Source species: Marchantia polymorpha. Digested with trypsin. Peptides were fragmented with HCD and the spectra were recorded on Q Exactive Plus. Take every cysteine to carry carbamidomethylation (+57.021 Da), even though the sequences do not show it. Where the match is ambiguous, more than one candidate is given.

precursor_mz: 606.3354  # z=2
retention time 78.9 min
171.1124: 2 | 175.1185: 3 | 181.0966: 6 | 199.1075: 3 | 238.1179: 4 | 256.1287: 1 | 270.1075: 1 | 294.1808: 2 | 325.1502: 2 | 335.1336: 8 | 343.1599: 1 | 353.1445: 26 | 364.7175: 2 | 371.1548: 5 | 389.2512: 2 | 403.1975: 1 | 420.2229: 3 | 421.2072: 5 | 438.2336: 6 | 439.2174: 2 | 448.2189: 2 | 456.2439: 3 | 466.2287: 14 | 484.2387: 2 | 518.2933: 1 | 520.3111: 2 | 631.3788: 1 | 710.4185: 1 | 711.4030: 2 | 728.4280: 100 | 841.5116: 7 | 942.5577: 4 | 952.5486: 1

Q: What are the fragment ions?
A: int. PT-CO (171.1124), y1 (175.1185), int. PT-H2O (181.0966), int. PT (199.1075), int. GPT-H2O (238.1179), int. GPT (256.1287), b3 (270.1075), a4 (343.1599), b4-H2O (353.1445), y6++ (364.7175), b4 (371.1548), y3 (389.2512), a5 (456.2439), b5-H2O (466.2287), b5 (484.2387), y4 (518.2933), y9++ (520.3111), y5 (631.3788), y6-H2O (710.4185), y6-NH3 (711.4030), y6 (728.4280), y7 (841.5116), y8 (942.5577)

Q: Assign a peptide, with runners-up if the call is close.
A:
1. DGPTIPLETLR | 99%